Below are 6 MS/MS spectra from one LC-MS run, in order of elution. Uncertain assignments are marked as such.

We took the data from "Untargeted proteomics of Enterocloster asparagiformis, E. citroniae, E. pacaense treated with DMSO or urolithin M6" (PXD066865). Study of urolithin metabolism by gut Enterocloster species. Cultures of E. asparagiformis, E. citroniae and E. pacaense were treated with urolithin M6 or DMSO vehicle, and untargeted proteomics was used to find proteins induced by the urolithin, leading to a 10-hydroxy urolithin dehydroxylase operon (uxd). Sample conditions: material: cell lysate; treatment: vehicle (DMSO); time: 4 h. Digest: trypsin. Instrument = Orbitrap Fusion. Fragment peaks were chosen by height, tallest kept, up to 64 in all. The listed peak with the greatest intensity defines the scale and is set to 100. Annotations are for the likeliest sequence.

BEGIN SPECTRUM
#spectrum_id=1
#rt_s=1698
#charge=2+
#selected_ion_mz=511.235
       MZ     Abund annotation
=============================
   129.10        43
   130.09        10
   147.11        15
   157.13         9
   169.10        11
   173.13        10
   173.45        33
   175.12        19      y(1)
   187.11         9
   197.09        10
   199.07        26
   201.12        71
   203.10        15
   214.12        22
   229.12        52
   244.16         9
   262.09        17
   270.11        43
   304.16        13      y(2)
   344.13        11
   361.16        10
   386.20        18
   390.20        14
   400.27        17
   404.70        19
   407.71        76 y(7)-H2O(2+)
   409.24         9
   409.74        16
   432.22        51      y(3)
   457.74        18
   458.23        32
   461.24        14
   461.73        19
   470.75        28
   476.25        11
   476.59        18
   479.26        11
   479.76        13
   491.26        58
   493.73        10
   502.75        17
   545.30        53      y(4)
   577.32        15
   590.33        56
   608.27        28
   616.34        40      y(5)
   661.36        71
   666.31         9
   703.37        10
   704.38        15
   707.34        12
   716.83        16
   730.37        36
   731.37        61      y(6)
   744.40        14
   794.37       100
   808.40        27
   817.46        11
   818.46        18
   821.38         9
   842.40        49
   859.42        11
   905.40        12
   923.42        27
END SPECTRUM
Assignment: [Acetyl]-M[Oxidation]TDAIQER, good, 95%
Mods: acetylation on the N-terminus and oxidation on M1
Calculated mass: 1020.4546 Da
Organism: Enterocloster citroniae
Likely interfering peptide: VESVM[Oxidation]ANEK (2+, m/z 511.74): 147.11 -> y(1), 229.12 -> b(2), 461.24 -> y(4), 608.27 -> y(5), 707.34 -> y(6), 794.37 -> y(7), 923.42 -> y(8)

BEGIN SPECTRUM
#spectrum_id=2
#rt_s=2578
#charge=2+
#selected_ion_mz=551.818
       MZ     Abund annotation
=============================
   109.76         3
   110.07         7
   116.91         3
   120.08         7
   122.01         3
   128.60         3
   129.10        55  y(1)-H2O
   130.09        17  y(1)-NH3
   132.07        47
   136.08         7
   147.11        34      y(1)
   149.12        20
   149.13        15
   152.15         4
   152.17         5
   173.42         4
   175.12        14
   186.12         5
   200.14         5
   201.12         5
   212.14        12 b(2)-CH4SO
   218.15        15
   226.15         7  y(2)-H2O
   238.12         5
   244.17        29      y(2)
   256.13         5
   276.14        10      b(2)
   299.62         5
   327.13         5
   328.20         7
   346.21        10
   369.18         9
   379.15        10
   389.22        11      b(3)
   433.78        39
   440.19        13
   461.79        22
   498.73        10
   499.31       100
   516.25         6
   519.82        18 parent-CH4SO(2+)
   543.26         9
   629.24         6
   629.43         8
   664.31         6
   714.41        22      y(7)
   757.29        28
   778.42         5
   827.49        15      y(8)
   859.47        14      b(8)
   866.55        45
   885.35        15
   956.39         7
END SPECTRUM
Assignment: M[Oxidation]KITQAGLPK, speculative, 35%; or M[Oxidation]KLTQAGLPK, speculative, 35%

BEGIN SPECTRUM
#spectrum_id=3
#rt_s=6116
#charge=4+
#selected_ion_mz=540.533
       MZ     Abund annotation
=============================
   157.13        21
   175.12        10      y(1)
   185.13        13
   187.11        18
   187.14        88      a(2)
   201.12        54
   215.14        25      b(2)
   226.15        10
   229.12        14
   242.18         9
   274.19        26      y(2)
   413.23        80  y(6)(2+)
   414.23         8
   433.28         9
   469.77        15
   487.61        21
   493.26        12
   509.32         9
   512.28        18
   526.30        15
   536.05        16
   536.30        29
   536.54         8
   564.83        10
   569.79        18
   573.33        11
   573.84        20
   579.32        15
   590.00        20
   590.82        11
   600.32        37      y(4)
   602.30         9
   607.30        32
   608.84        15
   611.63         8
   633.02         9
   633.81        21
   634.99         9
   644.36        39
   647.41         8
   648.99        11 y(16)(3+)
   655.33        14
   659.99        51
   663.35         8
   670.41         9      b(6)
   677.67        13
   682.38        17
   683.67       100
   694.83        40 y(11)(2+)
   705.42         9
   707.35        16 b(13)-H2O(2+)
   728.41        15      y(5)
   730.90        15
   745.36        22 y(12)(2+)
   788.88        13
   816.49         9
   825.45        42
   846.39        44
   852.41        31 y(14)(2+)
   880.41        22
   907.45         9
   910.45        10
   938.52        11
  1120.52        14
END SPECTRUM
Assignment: TILKDVTGEDFDPKYYVR, good, 95%
Mods: none
Calculated mass: 2158.0946 Da
Organism: [Clostridium] asparagiforme

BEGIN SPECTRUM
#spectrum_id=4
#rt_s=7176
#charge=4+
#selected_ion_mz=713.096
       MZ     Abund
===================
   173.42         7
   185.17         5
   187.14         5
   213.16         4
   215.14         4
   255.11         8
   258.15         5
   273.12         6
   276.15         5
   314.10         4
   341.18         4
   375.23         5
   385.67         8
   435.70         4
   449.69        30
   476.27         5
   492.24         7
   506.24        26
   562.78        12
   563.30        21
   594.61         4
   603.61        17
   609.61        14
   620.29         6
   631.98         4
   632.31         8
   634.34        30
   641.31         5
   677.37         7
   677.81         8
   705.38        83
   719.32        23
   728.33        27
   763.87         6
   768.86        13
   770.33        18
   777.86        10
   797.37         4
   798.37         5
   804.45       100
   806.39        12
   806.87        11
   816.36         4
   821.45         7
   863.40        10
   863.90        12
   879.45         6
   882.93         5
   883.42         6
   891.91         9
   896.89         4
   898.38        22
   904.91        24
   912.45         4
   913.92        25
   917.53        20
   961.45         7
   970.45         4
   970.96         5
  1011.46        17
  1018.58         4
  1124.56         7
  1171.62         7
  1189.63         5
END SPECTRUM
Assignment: unidentified

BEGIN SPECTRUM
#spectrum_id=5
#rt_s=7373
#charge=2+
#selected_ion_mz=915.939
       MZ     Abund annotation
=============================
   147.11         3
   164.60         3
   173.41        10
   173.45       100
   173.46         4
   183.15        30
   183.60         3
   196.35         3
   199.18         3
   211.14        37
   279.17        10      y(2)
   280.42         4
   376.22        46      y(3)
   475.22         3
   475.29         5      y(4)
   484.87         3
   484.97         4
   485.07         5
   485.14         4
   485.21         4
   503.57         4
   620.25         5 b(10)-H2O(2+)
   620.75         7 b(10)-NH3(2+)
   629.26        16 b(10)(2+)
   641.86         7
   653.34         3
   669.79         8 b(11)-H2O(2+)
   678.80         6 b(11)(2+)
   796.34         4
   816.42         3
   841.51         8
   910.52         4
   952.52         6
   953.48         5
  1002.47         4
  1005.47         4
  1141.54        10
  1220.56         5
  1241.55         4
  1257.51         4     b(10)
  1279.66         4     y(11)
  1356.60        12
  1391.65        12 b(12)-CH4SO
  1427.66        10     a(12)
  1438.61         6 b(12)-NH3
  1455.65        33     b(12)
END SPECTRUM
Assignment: QFM[Oxidation]EERYEGAVVPLF, fair, 80%

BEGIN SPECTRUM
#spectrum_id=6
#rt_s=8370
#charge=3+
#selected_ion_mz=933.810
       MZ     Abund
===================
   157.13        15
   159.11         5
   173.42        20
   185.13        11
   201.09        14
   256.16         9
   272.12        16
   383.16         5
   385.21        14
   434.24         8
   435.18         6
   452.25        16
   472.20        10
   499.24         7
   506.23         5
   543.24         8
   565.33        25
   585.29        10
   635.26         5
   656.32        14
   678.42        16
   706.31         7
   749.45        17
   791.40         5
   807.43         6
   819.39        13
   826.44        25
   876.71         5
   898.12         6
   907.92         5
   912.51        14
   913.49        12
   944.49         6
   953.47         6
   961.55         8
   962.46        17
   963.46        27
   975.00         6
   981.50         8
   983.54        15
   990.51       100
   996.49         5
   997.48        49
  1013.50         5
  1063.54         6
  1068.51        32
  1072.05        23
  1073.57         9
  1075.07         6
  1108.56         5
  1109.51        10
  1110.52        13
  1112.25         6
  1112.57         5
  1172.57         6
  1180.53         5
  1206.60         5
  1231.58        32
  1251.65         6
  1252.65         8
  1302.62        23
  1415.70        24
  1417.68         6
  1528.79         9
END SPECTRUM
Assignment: unidentified